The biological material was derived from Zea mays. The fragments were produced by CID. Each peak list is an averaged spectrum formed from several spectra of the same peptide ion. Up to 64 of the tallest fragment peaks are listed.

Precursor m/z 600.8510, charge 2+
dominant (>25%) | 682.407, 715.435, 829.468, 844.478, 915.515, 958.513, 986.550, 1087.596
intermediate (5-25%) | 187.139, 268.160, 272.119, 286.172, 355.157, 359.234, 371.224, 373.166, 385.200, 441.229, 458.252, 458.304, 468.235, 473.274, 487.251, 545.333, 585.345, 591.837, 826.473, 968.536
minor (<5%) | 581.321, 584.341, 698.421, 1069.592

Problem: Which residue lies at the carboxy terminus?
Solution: Arginine, R.

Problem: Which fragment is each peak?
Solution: 359.234 [y3], 458.304 [y4], 545.333 [y5], 715.435 [y7], 844.478 [y8], 915.515 [y9], 986.550 [y10], 1087.596 [y11], 286.172 [b3], 584.341 [y6-18], 826.473 [y8-18], 968.536 [y10-18], 1069.592 [y11-18], 268.160 [b3-18], 468.235 [b5-18], 581.321 [b6-18], 187.139 [a2], 591.837 [parent-18^2], 272.119 [int(AAE)], 371.224 [int(SVLA)], 373.166 [int(TAAE)], 385.200 [int(AAEL)]

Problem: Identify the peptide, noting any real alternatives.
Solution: ITAAELGSVLAR
Est. probability: 99%

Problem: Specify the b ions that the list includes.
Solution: b3.

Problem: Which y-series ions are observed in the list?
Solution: y3, y4, y5, y7, y8, y9, y10 and y11.

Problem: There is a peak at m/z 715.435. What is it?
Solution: For m/z 715.435, the assignment is y7: the last 7 residues (LGSVLAR), charge 1+.